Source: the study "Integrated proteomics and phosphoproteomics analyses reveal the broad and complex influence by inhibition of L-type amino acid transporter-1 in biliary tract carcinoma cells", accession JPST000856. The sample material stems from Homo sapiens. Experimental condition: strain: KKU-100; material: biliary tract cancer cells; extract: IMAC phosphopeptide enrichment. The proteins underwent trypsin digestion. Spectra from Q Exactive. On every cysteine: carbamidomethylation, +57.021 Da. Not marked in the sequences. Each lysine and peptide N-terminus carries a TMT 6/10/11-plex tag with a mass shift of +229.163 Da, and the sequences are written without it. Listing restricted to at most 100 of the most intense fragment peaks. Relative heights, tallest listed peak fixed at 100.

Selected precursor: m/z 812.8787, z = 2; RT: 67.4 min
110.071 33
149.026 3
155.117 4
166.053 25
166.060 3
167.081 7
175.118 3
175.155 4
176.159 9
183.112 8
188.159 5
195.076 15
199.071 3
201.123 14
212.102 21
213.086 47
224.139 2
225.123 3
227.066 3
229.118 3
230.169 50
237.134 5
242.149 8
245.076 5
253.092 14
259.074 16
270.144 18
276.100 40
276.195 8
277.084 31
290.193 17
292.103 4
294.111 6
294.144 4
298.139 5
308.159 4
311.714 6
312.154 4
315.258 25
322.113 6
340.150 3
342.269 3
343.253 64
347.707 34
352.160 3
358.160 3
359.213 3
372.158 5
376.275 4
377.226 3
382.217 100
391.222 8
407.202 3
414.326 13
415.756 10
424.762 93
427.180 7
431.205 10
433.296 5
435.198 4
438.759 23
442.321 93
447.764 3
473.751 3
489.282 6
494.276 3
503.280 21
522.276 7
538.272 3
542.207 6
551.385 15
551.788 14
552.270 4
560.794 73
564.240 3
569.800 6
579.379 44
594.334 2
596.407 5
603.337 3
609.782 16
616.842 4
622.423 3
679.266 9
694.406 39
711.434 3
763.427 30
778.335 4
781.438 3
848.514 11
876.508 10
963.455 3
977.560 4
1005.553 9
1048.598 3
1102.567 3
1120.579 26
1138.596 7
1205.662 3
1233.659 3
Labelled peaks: Imm-H (110.071), y1+ (166.053), int(DL-CO) (201.123), int(ED-H2O) (227.066), int(DL) (229.118), intact tag (230.169), int(VH) (237.134), int(LQ) (242.149), int(ED) (245.076), int(HD) (253.092), y2-H2O+ (276.100), y2-NH3+ (277.084), y2+ (294.111), a1+ (315.258), int(LED-H2O) (340.150), b1+ (343.253), int(VHD) (352.160), int(LED) (358.160), b5-H3PO4++ (382.217), a2+ (414.326), b5++ (431.205), b6-H3PO4++ (438.759), b2+ (442.321), b7-H3PO4++ (503.280), a3+ (551.385), b7++ (552.270), b8-H3PO4++ (560.794), b3+ (579.379), b8++ (609.782), b4+ (694.406), b5-H3PO4+ (763.427), b6-H3PO4+ (876.508), b7-H3PO4+ (1005.553), b8-H3PO4+ (1120.579), b9-H3PO4+ (1233.659)
Likeliest peptide: LVHDS(+79.97)LEDLQM(+15.99) - very high
Modifications: phosphorylation on S5 and oxidation on M11; Calculated monoisotopic mass: 1623.7418 Da; Explained intensity: 62%; Backbone bonds with an ion: 9 of 10; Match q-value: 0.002; Protein match: Polyamine-transporting ATPase 13A3 (ATP13A3, Q9H7F0); Protein's organism: Homo sapiens; Observed mass: 1623.743 Da; Peptide ends: one end was not made by the enzyme; Residues the ladder does not order: L6-E7